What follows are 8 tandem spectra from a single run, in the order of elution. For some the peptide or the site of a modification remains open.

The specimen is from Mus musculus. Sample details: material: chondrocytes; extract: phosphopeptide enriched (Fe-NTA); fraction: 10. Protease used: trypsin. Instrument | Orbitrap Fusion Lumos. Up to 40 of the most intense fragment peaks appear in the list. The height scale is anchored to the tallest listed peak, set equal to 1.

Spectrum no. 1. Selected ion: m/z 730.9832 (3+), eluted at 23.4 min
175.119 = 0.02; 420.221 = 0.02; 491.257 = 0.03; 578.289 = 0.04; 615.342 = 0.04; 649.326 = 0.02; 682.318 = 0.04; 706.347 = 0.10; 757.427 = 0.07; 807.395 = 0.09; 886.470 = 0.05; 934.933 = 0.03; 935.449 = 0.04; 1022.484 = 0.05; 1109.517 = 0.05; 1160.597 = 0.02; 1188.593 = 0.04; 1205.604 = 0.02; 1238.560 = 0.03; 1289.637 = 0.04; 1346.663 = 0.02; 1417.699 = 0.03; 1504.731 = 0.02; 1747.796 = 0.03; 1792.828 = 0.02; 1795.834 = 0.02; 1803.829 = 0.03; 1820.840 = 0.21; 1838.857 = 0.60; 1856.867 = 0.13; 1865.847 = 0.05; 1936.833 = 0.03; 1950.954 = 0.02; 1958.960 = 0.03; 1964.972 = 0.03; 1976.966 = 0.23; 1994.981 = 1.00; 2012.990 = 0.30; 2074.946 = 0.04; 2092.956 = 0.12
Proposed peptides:
1. (tmtpro)-S(ph)RTGS(ph)ESSQTGASATSGR (confidence 0.50)
2. (tmtpro)-S(ph)RT(ph)GSESSQTGASATSGR (confidence 0.25)
3. (tmtpro)-SRT(ph)GS(ph)ESSQTGASATSGR (confidence 0.15)
Source protein: Eukaryotic translation initiation factor 4B (Eif4b, Q8BGD9)
Species: Mus musculus
Fragment annotation under the best match: 706.347 (y8), 807.395 (y9), 1109.517 (y12), 1022.484 (y11), 578.289 (y6), 935.449 (y10), 1238.560 (y13), 491.257 (y5), 649.326 (y7), 420.221 (y4), 175.119 (y1)

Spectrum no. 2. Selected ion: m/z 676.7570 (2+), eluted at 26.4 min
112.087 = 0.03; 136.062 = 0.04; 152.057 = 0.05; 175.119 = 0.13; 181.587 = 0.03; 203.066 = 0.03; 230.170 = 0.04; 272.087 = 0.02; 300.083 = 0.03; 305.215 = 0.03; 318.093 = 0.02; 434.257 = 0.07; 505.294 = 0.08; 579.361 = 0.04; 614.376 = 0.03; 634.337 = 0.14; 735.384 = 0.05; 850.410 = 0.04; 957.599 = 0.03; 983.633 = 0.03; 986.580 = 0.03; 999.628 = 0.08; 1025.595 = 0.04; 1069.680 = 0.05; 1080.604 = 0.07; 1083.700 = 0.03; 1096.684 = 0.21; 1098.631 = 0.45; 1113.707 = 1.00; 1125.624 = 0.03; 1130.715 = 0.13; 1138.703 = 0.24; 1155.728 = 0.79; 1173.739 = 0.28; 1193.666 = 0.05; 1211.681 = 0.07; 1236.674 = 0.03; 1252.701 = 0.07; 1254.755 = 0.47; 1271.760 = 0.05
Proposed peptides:
1. (tmtpro)-EAETDSDS(ph)D (confidence 0.75)
2. (tmtpro)-EAETDS(ph)DSD (confidence 0.15)
Source protein: U5 small nuclear ribonucleoprotein 200 kDa helicase (Snrnp200, Q6P4T2)
Species: Mus musculus
Fragment annotation under the best match: 634.337 (b3), 505.294 (b2), 434.257 (b1), 735.384 (b4), 850.410 (b5), 203.066 (y2-H3PO4), 305.215 (intact tag), 318.093 (y3-H3PO4)

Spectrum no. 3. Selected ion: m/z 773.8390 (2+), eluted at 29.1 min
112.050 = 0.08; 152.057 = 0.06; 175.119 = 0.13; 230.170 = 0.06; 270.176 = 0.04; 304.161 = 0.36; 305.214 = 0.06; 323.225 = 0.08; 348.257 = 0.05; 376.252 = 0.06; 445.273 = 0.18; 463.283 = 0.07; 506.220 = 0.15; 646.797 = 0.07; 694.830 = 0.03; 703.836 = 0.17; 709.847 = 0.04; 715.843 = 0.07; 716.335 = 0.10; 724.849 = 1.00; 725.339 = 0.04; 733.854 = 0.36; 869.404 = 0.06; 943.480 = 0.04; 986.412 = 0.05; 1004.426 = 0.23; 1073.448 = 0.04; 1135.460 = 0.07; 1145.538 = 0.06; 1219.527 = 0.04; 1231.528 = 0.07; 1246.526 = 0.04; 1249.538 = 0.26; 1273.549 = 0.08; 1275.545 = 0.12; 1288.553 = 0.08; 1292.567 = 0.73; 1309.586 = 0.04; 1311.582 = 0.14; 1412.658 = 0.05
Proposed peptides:
1. (tmtpro)-AS(ph)PSQADSDER (confidence 0.90)
2. (tmtpro)-ASPS(ph)QADSDER (confidence 0.10)
Source protein: Zinc finger E-box-binding homeobox 1 (Zeb1, Q64318)
Species: Mus musculus
Fragment annotation under the best match: 724.849 (p-H3PO4 2+), 304.161 (y2), 1004.426 (y9), 445.273 (b2-H3PO4), 506.220 (y4), 175.119 (y1), 376.252 (b1), 305.214 (intact tag), 1145.538 (b9-H3PO4), 986.412 (y9-H2O), 348.257 (a1), 943.480 (b7-H3PO4), 1073.448 (y10-H3PO4)

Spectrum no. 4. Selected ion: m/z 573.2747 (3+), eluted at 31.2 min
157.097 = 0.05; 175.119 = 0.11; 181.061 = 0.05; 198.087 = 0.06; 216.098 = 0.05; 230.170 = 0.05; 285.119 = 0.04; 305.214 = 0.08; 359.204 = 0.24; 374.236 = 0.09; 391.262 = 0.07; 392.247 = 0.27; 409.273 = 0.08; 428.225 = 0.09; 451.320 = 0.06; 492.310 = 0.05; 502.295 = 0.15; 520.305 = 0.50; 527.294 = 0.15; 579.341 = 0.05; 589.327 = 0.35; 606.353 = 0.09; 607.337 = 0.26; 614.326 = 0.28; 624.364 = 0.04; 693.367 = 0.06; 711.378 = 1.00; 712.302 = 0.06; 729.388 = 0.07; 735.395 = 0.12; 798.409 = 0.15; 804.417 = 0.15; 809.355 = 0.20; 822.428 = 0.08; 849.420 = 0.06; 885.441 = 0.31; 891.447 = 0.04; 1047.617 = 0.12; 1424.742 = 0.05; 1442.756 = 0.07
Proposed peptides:
1. (tmtpro)-SQSQSSPSVS(ph)PSR (confidence 0.98)
Source protein: E3 ubiquitin-protein ligase RBBP6 (Rbbp6, P97868)
Species: Mus musculus
Fragment annotation: 711.378 (y7-H3PO4), 520.305 (b2), 589.327 (b3-H2O), 885.441 (y9-H3PO4), 614.326 (y6-H3PO4), 392.247 (b1), 607.337 (b3), 359.204 (y3), 809.355 (y7), 804.417 (b5-H2O), 502.295 (b2-H2O), 527.294 (y5-H3PO4), 798.409 (y8-H3PO4), 735.395 (b4), 175.119 (y1), 428.225 (y4-H3PO4), 822.428 (b5), 305.214 (intact tag), 198.087 (internal QS-H2O), 712.302 (y6), 492.310 (a2), 579.341 (a3), 216.098 (internal QS), 891.447 (b6-H2O)

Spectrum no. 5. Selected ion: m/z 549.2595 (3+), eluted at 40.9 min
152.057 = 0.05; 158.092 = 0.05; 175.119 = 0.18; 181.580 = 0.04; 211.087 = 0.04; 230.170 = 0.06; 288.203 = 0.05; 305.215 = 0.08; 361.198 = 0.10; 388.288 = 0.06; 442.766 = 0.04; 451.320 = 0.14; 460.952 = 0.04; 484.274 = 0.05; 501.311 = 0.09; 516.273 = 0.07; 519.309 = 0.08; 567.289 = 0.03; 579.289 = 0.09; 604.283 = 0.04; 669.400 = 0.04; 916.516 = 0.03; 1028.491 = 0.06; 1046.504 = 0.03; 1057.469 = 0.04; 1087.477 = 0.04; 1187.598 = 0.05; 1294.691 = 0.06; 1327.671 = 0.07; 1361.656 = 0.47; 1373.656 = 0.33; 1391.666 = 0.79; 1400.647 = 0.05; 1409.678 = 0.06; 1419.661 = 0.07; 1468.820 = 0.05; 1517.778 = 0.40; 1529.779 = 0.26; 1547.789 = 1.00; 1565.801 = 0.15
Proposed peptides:
1. (tmtpro)-RGPAEESS(ph)SWR (confidence 0.45)
2. (tmtpro)-RGPAEESSS(ph)WR (confidence 0.40)
3. (tmtpro)-RGPAEES(ph)SSWR (confidence 0.15)
Source protein: Eukaryotic translation initiation factor 3 subunit A (Eif3a, P23116)
Species: Mus musculus
Fragment annotation under the best match: 1373.656 (b10-H3PO4), 175.119 (y1), 361.198 (y2), 501.311 (b2-NH3), 305.215 (intact tag), 516.273 (b7 2+), 1187.598 (b9-H3PO4), 158.092 (y1-NH3), 604.283 (y5-H3PO4), 1087.477 (y10-H3PO4), 669.400 (b4-NH3)

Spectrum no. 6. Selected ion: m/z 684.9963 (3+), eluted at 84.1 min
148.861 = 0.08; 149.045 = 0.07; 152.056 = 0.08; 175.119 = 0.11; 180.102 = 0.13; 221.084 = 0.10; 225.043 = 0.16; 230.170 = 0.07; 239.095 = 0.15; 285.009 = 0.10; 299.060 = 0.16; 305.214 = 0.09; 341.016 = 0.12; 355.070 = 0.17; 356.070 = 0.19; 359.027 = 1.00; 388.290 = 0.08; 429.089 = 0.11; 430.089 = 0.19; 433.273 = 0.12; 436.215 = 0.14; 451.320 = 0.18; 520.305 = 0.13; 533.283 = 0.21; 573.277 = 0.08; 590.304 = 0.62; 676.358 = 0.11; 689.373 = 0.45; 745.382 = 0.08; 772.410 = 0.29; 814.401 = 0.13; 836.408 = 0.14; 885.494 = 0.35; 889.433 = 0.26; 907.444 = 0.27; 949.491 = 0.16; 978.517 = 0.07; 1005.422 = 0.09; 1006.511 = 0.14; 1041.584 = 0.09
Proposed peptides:
1. (tmtpro)-GTGS(ph)SSSGVLM(ox)VGPNFR (confidence 0.35)
2. (tmtpro)-GTGSS(ph)SSGVLM(ox)VGPNFR (confidence 0.25)
3. (tmtpro)-GTGSSS(ph)SGVLM(ox)VGPNFR (confidence 0.25)
4. (tmtpro)-GTGSSSS(ph)GVLM(ox)VGPNFR (confidence 0.15)
Source protein: Casein kinase I isoform gamma-3 (Csnk1g3, Q8C4X2)
Species: Mus musculus
Fragment annotation under the best match: 590.304 (y5), 689.373 (y6), 885.494 (y8-CH4SO), 772.410 (y7-CH4SO), 907.444 (b8-H3PO4), 533.283 (y4), 949.491 (y8), 1006.511 (b9-H3PO4), 836.408 (y7), 520.305 (b3), 676.358 (b5-H3PO4), 175.119 (y1), 1041.584 (y10-CH4SO), 305.214 (intact tag), 1005.422 (b8), 573.277 (y5-NH3)

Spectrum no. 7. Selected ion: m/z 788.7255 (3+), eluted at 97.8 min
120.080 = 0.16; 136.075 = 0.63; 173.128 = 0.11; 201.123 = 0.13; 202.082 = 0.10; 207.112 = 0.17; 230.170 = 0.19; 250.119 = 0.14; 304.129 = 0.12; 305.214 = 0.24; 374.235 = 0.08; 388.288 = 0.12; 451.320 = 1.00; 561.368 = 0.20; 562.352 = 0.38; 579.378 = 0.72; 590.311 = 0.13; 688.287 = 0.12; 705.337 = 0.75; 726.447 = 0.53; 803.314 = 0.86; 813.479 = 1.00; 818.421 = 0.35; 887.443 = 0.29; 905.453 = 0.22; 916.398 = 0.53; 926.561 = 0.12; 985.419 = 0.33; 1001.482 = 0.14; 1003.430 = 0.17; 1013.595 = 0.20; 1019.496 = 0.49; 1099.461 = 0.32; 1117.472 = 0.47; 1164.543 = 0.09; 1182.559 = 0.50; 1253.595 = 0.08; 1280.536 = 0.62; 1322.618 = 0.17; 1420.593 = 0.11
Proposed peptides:
1. (tmtpro)-S(ph)SEDLSNYASISFQK(tmtpro) (confidence 0.75)
2. (tmtpro)-SS(ph)EDLSNYASISFQK(tmtpro) (confidence 0.25)
Source protein: Insulin receptor substrate 1 (Irs1, P35569)
Species: Mus musculus
Fragment annotation under the best match: 813.479 (y4), 451.320 (y1), 803.314 (b4), 705.337 (b4-H3PO4), 579.378 (y2), 136.075 (imm(Y)), 1280.536 (b8), 726.447 (y3), 916.398 (b5), 1182.559 (b8-H3PO4), 1019.496 (b7-H3PO4), 1117.472 (b7), 562.352 (y2-NH3), 818.421 (b5-H3PO4), 985.419 (b6-H2O), 1099.461 (b7-H2O), 305.214 (intact tag), 905.453 (b6-H3PO4), 561.368 (y2-H2O), 1013.595 (y6), 1003.430 (b6), 120.080 (imm(F)), 201.123 (internal LS), 590.311 (b3-H3PO4), 688.287 (b3), 926.561 (y5), 1420.593 (b10-H2O), 173.128 (internal LS-CO), 202.082 (internal SN), 1253.595 (b9-H3PO4)

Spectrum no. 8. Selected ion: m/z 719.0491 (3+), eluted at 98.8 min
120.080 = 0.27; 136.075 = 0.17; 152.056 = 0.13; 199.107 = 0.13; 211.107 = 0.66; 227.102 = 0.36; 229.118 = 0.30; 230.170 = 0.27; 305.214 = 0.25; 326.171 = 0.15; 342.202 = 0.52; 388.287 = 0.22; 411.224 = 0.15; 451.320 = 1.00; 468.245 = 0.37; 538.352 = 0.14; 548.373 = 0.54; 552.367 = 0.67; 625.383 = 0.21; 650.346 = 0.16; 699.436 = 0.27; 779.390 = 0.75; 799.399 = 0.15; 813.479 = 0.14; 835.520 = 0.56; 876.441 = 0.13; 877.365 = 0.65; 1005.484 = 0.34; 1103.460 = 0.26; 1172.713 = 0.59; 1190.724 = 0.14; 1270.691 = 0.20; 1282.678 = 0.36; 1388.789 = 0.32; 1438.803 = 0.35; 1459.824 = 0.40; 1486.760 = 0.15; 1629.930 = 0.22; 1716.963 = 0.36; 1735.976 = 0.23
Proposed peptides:
1. (ac)-SVLSGLASEPRT(ph)PLSSK(tmtpro) (confidence 0.50)
2. (ac)-SVLS(ph)GLASEPRTPLSSK(tmtpro) (confidence 0.20)
3. (ac)-SVLSGLAS(ph)EPRTPLSSK(tmtpro) (confidence 0.20)
Fragment annotation under the best match: 451.320 (y1), 211.107 (b2-H2O), 835.520 (y5), 342.202 (b3), 468.245 (b5-H2O), 229.118 (b2), 305.214 (intact tag), 625.383 (y3), 411.224 (b4-H2O), 538.352 (y2)